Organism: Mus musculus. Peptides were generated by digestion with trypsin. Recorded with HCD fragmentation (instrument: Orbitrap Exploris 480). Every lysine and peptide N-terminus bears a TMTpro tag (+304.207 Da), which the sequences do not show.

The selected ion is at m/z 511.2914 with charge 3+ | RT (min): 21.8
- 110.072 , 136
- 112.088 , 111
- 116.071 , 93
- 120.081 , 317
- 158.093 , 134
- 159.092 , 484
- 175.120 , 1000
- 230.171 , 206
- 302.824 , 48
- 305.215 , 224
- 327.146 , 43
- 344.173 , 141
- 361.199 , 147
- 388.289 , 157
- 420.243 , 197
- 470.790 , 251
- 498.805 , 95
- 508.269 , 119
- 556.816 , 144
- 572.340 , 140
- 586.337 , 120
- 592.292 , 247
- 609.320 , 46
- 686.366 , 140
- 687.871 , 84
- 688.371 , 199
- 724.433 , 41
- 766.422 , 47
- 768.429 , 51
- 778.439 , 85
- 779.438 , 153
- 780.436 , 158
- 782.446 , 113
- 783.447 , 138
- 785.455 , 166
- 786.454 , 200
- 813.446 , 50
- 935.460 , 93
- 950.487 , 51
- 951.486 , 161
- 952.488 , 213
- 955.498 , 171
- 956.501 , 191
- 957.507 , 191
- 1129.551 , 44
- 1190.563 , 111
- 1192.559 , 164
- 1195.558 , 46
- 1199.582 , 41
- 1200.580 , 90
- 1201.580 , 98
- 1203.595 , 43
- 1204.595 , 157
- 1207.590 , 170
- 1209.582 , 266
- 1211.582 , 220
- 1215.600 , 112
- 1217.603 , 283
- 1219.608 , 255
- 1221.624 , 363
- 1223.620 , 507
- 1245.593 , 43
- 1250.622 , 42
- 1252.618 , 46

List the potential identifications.
DGDKFWR (confidence 0.99)

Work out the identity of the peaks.
* 112.088 = Imm-R-NH3
* 120.081 = Imm-F
* 158.093 = y1-NH3+
* 159.092 = Imm-W
* 175.120 = y1+
* 305.215 = cleaved tag
* 344.173 = y2-NH3+
* 361.199 = y2+
* 420.243 = b1+
* 470.790 = y4++
* 508.269 = y3+
* 556.816 = y6++
* 586.337 = b5++
* 592.292 = b3+

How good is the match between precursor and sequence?
Error +5.5 ppm vs. calculated m/z 511.2886.

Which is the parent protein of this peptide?
U6 snRNA-associated Sm-like protein LSm4 (Lsm4, Q9QXA5), residues 49 to 55.

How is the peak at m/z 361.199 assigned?
The identity of the m/z 361.199 peak is y2+: the last 2 residues (WR), charge 1+.

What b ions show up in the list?
b1, b3 and b5.